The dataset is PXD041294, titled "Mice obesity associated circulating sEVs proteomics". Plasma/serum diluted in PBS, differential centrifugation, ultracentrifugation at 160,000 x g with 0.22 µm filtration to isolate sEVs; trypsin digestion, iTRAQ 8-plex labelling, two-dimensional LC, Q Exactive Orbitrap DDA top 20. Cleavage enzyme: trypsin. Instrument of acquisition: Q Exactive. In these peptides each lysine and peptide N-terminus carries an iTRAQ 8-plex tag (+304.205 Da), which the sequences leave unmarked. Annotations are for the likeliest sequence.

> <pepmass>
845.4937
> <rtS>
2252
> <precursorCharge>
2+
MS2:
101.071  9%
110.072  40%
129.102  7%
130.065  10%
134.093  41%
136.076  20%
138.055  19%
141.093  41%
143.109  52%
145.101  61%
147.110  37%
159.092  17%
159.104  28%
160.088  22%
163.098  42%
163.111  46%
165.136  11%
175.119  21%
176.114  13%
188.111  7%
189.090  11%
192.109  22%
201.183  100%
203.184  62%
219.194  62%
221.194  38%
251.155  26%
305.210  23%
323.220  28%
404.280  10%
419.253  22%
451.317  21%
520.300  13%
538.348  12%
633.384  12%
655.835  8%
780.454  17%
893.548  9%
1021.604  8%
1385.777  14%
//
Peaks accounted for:
- y1 +K, 451.317
- y2 +S, 538.348
- b1 +N, 419.253
- b2 +T, 520.300
- b3 +L, 633.384
- b4 +F, 780.454
- b5 +L, 893.548
- b6 +Q, 1021.604
- imm. Q, 101.071
- cleaved tag, 305.210
Peptide call: NTLFLQMSK, 0.90
Formula: C62[13C]14H128N18[15N]2O20S
Mass error: -1.0 ppm
Explained intensity: 14%
Residues the ladder does not order: none